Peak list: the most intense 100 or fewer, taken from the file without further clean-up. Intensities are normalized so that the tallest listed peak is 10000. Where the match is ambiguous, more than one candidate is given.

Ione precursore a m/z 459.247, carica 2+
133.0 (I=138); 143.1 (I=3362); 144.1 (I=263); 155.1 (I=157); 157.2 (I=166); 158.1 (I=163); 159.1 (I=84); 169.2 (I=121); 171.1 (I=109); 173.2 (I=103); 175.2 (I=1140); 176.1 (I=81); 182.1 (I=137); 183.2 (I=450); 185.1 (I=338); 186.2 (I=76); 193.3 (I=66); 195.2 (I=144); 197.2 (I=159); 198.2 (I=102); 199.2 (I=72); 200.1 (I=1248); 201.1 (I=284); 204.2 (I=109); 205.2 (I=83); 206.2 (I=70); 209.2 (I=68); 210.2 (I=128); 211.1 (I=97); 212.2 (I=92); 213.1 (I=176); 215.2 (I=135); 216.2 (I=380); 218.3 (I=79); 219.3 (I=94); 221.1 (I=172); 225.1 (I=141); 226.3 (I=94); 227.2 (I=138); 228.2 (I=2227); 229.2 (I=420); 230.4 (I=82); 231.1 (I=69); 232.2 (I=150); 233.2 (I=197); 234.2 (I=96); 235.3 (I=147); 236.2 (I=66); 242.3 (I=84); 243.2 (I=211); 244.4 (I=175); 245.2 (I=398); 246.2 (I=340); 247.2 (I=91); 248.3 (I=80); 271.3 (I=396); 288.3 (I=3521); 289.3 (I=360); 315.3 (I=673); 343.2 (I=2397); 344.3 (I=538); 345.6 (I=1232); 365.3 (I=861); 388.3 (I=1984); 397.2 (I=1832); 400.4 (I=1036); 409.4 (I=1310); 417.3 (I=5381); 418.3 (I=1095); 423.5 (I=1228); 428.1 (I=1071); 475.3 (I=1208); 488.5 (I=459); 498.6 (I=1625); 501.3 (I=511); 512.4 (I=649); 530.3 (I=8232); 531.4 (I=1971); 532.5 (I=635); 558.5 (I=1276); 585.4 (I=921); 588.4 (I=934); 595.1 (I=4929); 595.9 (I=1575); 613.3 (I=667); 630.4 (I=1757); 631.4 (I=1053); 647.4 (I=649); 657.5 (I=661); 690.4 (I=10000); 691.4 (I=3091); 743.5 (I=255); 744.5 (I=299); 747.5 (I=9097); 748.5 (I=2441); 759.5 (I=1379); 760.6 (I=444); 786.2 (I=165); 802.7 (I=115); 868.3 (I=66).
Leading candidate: [Carbamidomethyl]-LGC[Carbamidomethyl]LEIR
Conf.: 70%
Runners-up: [Carbamidomethyl]-LGC[Carbamidomethyl]LELR - 15%
Mass alone cannot separate the I and L versions.
Peak annotations for the first candidate:
y1: 175.2
y2: 288.3
y3: 417.3
y4: 530.3
y5: 690.4
y6: 747.5
b2: 228.2
b3: 388.3
b4: 501.3
b5: 630.4
b6: 743.5
y2-NH3: 271.3
y4-H2O: 512.4
a1: 143.1
a2: 200.1
y3 13C: 418.3
y4 13C: 531.4
y5 13C: 691.4
y6 13C: 748.5

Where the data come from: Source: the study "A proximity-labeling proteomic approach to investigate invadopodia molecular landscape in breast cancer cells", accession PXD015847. The sample comes from Homo sapiens. Experimental condition: strain: MDA-MB-231; material: cells; extract: avidin pulldown of biotinylated proteins. Digestion enzyme: trypsin. Which instrument? LTQ Orbitrap Velos. MS2 resolution: low (0.5 m/z tolerance).